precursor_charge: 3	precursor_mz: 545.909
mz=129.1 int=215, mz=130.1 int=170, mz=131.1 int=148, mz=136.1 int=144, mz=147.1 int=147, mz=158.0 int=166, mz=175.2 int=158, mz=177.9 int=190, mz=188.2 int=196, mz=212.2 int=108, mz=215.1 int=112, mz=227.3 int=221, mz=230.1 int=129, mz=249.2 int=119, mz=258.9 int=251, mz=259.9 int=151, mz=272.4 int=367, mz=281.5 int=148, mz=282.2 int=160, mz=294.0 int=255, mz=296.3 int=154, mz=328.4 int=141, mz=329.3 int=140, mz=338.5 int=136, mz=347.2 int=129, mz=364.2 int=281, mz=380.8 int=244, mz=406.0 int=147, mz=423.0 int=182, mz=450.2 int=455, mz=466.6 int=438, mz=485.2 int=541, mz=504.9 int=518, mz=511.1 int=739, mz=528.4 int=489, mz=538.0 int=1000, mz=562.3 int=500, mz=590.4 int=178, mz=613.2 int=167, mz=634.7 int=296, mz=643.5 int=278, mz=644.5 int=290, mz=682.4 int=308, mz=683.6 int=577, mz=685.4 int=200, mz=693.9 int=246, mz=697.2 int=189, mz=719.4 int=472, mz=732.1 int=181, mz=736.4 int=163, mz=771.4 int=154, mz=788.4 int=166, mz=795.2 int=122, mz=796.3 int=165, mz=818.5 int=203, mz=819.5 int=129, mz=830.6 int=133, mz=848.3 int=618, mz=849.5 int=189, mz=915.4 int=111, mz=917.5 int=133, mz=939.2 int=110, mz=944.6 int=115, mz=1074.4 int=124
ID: PEHPTPEEEENEAK - 99%
Mods: none
Molecular formula: C68H102N18O29
Explained intensity: 27%
Bonds covered: 8 of 13
Organism: Homo sapiens
Observed mass: 1634.705 Da
Cleavage: one end was not made by the enzyme
Order not shown by the fragments: P1-E2, P4-T5, P6-E7, E10-N11, E12-A13
Fragment annotation:
m/z 129.1: y1-H2O
m/z 147.1: y1
m/z 227.3: b2
m/z 347.2: y3
m/z 364.2: b3
m/z 538.0: y9^2
m/z 562.3: b5
m/z 590.4: y5
m/z 719.4: y6
m/z 736.4: b13-H2O^2
m/z 788.4: b7
m/z 848.3: y7
m/z 917.5: b8
m/z 1074.4: y9

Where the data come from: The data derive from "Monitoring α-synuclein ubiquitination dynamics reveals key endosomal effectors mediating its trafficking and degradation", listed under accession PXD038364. The sample material stems from Homo sapiens. Conditions of this sample: method: HCD, ion trap MS2, MaxQuant peak list partition of pooled runs; content: spectra pooled from all runs. enzyme=trypsin. Fragment masses are of low resolution, good to about 0.5 m/z.